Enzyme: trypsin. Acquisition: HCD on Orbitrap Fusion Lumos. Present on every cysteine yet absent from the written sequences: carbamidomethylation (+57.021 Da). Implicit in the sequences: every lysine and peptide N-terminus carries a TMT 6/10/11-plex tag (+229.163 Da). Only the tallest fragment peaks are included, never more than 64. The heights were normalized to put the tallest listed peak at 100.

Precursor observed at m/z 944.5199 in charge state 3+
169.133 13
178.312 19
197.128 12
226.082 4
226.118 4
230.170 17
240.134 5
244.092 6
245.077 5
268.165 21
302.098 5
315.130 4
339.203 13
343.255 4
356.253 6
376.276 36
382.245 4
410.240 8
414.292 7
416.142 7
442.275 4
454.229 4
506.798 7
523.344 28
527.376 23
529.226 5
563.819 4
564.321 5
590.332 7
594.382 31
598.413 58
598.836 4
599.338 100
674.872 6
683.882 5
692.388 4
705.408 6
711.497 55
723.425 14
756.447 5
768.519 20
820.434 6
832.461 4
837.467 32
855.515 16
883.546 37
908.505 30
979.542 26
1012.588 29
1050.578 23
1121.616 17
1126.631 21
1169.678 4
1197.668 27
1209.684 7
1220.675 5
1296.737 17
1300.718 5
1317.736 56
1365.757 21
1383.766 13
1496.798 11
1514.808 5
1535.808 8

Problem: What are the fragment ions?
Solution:
  598.41 b4
  1317.74 y11
  711.50 b5
  883.55 b7
  376.28 y1
  837.47 y5
  594.38 y3
  908.51 y6
  1012.59 b8
  523.34 y2
  1197.67 b10
  979.54 y7
  1050.58 y8
  527.38 b3
  268.17 PVA internal
  1365.76 b12-H2O
  1126.63 b9
  768.52 b6
  230.17 whole tag
  1296.74 b11
  1121.62 y9
  723.43 y4
  339.20 PVAA internal
  169.13 PV-CO internal
  1383.77 b12
  197.13 PV internal
  1496.80 b13-H2O
  1535.81 y13
  410.24 PVAAA internal
  414.29 b2
  416.14 GDEN internal
  820.43 y5-NH3
  244.09 EN internal
  705.41 y4-H2O
  1300.72 y11-NH3
  1220.68 y10
  1514.81 b13
  245.08 DE internal
  302.10 GDE internal
  343.26 b1
  315.13 ENA internal
  226.08 EN-H2O internal
  1169.68 a10

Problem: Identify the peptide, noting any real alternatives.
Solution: LALALGDENAVSMPVAAAANEAFK, probability 99%

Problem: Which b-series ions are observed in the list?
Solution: b1, b2, b3, b4, b5, b6, b7, b8, b9, b10, b11, b12 and b13.

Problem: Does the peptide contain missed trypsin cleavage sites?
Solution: The peptide contains none.